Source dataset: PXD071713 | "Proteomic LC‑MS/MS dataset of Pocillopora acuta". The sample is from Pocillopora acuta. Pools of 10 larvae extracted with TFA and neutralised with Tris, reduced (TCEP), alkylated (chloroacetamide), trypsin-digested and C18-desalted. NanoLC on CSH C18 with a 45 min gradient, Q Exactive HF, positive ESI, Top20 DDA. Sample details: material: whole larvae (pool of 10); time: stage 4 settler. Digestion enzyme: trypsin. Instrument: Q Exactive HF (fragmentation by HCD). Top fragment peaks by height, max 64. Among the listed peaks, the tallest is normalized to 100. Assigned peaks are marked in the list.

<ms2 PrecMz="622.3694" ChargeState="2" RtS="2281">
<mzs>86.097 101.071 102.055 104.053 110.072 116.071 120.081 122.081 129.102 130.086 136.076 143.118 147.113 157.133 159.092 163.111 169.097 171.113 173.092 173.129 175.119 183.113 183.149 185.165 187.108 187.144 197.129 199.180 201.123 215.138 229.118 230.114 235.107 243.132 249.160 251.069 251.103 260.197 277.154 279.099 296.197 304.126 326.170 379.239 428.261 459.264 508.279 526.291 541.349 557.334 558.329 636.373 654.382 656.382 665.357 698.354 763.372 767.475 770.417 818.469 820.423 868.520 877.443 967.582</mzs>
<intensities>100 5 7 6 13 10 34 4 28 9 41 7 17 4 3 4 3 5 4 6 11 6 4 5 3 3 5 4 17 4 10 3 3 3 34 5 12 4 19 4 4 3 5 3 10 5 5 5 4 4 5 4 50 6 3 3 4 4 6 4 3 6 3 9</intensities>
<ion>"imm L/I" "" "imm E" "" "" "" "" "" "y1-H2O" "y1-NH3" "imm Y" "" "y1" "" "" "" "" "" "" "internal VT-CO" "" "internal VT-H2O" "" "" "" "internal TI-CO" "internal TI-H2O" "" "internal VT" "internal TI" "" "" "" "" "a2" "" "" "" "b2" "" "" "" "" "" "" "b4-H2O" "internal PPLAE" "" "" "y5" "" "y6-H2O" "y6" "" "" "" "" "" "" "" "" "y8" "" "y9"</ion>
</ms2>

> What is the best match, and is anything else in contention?
YIVTIPPLAEK
ID confidence: 0.99
Could also be: none close

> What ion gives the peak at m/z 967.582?
The ion y9 accounts for m/z 967.582: the last 9 residues (VTIPPLAEK), charge 1+.

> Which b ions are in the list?
b2.